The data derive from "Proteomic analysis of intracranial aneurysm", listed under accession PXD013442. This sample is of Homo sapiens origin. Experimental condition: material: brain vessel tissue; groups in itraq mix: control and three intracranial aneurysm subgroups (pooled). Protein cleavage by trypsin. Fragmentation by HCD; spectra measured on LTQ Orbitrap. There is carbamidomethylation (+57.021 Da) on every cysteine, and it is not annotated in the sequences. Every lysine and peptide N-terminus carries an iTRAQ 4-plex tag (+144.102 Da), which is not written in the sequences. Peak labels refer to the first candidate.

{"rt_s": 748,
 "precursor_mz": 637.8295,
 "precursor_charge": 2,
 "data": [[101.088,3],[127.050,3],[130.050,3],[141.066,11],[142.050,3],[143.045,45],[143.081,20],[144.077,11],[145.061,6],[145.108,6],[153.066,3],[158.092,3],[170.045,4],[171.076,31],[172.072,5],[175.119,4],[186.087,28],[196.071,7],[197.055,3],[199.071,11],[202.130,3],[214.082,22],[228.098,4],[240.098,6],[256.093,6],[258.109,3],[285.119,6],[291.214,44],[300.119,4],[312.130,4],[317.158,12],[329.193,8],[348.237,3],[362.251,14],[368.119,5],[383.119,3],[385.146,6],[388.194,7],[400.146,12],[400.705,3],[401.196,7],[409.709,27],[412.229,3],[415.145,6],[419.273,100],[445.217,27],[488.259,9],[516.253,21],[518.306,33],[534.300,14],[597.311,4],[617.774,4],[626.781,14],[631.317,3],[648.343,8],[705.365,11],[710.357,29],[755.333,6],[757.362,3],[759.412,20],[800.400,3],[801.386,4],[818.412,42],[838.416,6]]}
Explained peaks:
| m/z | ion |
|---|---|
| 291.214 | y1 |
| 348.237 | y2 |
| 518.306 | y4 |
| 759.412 | y7 |
| 202.130 | b1 |
| 317.158 | b2 |
| 388.194 | b3 |
| 445.217 | b4 |
| 516.253 | b5 |
| 757.362 | b8 |
| 488.259 | a5 |
| 228.098 | P[+15.9949]GG internal |
| 145.108 | cleaved tag |
Possible identities:
1. GDAGAP[+15.9949]GAP[+15.9949]GGK	70%
Neutral mass: 1273.644 Da